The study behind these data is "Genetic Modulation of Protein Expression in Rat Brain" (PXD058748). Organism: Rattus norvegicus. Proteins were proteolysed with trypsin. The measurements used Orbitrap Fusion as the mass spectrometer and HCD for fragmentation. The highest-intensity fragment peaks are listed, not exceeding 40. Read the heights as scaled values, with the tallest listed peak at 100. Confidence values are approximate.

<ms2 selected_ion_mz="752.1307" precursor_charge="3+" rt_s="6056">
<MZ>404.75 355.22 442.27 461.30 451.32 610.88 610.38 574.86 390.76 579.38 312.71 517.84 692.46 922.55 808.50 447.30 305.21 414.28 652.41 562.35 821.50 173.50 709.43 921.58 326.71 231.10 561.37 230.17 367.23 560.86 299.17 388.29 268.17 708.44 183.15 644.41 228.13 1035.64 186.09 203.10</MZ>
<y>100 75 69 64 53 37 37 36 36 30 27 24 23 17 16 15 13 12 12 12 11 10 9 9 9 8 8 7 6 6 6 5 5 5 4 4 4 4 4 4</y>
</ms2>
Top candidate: [+304.2071]-HPIGVLLNAITELQK[+304.2071]
Conf.: 99%
Error: -0.1 ppm
Bond coverage: 13 of 14
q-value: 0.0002
Ion assignments:
451.32 → y1
579.38 → y2
692.46 → y3
821.50 → y4
922.55 → y5
1035.64 → y6
442.27 → b1
652.41 → b3
326.71 → b3^2
709.43 → b4
355.22 → b4^2
808.50 → b5
404.75 → b5^2
921.58 → b6
461.30 → b6^2
517.84 → b7^2
574.86 → b8^2
610.38 → b9^2
561.37 → y2-18
562.35 → y2-17
708.44 → b11-18^2
414.28 → a1
186.09 → internal-NA
203.10 → internal-TE-28
228.13 → internal-LN
231.10 → internal-TE
268.17 → internal-PIG
299.17 → internal-LNA
367.23 → internal-PIGV
305.21 → cleaved tag
610.88 → b9^2 iso1